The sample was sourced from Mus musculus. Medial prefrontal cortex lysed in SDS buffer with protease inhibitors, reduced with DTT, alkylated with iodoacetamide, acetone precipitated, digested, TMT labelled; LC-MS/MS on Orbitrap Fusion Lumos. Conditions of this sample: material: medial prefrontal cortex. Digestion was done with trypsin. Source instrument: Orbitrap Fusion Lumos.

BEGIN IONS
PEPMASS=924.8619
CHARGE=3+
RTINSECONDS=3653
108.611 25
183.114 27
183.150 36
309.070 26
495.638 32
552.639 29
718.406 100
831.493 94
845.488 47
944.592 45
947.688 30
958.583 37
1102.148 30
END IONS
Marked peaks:
845.49: y8
958.58: y9 +I
718.41: b4
831.49: b5 +I
944.59: b6 +L
Proposed peptide: (tmtpro)-DVQAILPLAMDTEIINTAILTGR, probability 60% or none of these, probability 40%